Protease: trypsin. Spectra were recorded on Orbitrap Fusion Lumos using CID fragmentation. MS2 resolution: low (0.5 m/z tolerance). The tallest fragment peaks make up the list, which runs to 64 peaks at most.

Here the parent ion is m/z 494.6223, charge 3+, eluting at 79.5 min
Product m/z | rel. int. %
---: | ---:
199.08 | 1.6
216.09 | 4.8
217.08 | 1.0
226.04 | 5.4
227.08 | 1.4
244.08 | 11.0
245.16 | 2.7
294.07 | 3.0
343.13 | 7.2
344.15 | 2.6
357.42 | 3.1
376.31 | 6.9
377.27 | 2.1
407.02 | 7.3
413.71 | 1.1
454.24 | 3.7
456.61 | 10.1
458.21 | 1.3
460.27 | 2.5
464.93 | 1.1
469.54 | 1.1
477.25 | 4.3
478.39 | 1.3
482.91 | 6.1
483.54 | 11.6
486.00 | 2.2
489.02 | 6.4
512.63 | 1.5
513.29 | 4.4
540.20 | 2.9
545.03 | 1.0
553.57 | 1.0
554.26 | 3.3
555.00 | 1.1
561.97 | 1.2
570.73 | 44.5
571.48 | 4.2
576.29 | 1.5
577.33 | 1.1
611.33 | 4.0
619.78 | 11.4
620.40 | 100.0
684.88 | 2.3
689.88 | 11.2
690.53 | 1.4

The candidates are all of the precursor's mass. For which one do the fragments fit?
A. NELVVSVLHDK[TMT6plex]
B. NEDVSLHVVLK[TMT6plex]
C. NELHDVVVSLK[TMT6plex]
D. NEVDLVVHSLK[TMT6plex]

D; NEVDLVVHSLK[TMT6plex].

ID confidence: confident
Assignments:
| m/z | ion |
|---|---|
| 570.73 | y(8)++ |
| 619.78 | y(9)++ |
| 244.08 | b(2) |
| 456.61 | y(6)++ or y(10)+++ |
| 343.13 | b(3) |
| 376.31 | y(1) |
| 226.04 | b(2)-H2O |
| 216.09 | a(2) |
| 377.27 | y(1) isotope |